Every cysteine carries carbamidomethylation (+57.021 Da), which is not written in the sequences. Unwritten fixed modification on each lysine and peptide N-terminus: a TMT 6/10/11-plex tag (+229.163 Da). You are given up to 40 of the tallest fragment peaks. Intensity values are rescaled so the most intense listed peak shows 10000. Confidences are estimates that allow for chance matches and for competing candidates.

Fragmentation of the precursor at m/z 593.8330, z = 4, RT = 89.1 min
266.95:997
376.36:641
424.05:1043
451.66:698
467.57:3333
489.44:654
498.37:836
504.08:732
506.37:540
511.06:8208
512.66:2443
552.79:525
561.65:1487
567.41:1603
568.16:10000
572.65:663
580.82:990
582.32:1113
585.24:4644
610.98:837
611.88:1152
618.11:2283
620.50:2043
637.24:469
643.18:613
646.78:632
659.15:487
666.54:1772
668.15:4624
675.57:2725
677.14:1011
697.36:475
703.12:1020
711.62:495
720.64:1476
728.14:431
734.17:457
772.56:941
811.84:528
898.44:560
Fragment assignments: 511.06 is y(5) 2+, 668.15 is b(9)-H2O 2+, 467.57 is y(4) 2+, 675.57 is y(8) 2+, 618.11 is y(7) 2+, 620.50 is b(8) 2+, 666.54 is b(3) or y(8)-H2O 2+, 567.41 is y(6) 2+, 720.64 is b(10) 2+, 424.05 is y(3) 2+, 677.14 is b(9) 2+, 489.44 is y(2), 376.36 is y(1), 506.37 is b(2)
Likeliest peptide: YICDNQDTISSKLK [80%]; or YICENQDSISSKLK [20%]
More than one peptide fits the precursor and some of the fragments.
Neutral mass: 2371.303 Da

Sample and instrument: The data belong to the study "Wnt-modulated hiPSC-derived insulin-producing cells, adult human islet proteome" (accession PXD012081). The sample originates from Homo sapiens. Recorded for this sample: run type: fraction series; material: hiPSC-derived pancreatic endocrine cells and adult pancreatic islets (mixed in TMT pool); extract: basic pH reversed-phase peptide fraction. Proteolytic enzyme: trypsin. Acquisition details: instrument Orbitrap Fusion, fragmentation CID. MS2 resolution: low (0.5 m/z tolerance).